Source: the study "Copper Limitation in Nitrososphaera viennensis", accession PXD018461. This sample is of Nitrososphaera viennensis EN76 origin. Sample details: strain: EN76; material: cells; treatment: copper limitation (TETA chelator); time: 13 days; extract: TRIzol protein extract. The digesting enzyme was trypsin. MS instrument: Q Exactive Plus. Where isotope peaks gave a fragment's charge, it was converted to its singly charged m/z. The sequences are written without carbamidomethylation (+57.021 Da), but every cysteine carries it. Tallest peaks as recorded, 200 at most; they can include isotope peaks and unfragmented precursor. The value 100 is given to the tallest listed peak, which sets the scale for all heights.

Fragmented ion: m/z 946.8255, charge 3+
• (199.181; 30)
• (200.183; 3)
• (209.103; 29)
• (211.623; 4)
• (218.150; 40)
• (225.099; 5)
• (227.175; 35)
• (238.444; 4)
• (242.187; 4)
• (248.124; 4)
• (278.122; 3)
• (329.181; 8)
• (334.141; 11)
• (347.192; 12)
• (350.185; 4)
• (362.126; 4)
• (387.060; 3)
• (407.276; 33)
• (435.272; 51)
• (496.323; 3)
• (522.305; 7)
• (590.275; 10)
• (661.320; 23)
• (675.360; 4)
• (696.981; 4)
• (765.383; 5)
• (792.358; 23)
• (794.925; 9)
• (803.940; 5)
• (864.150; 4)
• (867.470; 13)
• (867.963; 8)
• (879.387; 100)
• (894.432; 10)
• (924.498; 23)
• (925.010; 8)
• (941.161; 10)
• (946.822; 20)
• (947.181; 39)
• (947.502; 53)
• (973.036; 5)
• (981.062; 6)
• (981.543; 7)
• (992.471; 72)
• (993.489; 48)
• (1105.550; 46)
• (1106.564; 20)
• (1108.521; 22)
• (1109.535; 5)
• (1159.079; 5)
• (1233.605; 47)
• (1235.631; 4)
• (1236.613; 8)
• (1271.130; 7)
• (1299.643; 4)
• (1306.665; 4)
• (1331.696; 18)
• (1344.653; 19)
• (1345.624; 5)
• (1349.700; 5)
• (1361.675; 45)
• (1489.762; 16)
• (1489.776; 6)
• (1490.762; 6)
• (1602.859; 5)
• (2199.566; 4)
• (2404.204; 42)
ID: LLAHSNEEVDKLKQQIISMANEEAK (high, 99%)
Elemental formula: C121H204N34O42S; Theoretical neutral mass: 2837.4593 Da; Share of listed intensity explained: 79%; Bond coverage: 20 of 24; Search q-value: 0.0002; Protein: Uncharacterized protein (NVIE_018270, A0A060HSE2); Organism: Nitrososphaera viennensis; Order not fixed by the main ion series: N6-E7, N21-E22, A24-K25
Labelled peaks:
879.387: y8
992.471: y9
435.272: b4
993.489: b9
1233.605: y11
1105.550: y10
1361.675: y12
2404.204: y21
218.150: y2
227.175: b2
407.276: a4
199.181: a2
209.103: internal AH
661.320: y6
792.358: y7
1108.521: b10
946.822: precursor+++
1344.653: y12-NH3
1331.696: b12-H2O
1489.762: y13
867.470: b15++
347.192: y3
590.275: y5
894.432: b8
941.161: precursor-NH3+++
794.925: b14-NH3++
329.181: y3-H2O
1236.613: b11
522.305: b5
1271.130: y22++
1490.762: y13 M+1
973.036: y17++
765.383: b7
1159.079: y20++
1602.859: y14
1349.700: b12
225.099: internal HS
1306.665: y23++
675.360: b12++
242.187: internal KL
200.183: a2 M+1